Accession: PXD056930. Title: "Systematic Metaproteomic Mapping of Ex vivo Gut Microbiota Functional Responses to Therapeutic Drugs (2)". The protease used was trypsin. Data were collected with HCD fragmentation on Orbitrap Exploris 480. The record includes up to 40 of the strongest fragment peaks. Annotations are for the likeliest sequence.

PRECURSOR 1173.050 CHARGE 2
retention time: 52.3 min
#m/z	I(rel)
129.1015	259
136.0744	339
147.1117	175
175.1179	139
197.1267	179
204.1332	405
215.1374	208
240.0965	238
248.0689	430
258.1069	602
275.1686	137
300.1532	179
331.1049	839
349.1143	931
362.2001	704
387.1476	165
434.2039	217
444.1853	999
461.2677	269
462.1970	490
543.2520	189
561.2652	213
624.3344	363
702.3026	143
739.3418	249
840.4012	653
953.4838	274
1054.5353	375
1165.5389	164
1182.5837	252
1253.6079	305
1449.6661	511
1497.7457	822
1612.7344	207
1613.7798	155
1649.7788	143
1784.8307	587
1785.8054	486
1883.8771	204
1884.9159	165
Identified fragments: 147.1117 (y1 +K); 204.1332 (y2 +G); 275.1686 (y3 +A); 362.2001 (y4 +S); 461.2677 (y5 +V); 624.3344 (y6 +Y); 840.4012 (y8 +TD); 953.4838 (y9 +I); 1054.5353 (y10 +T); 1182.5837 (y11 +Q); 1497.7457 (y14 +PFA); 1784.8307 (y17 +GDD); 1883.8771 (y18 +V); 248.0689 (b2 +SC[+57.0215]); 349.1143 (b3 +T); 462.1970 (b4 +I); 561.2652 (b5 +V); 129.1015 (y1-18); 331.1049 (b3-18); 444.1853 (b4-18); 543.2520 (b5-18); 434.2039 (a4); 197.1267 (int TI-18); 215.1374 (int TI); 387.1476 (int VGDD); 136.0744 (imm Y)
Peptide call: SC[+57.0215]TIVGDDPFAQTITDYVSAGK [almost certain]
Modified residues: carbamidomethylation on C2
Chemical formula: C101H157N25O37S
Calculated mass: 2344.0893 Da
Explained intensity: 74%
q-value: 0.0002
Measured neutral mass: 2344.085 Da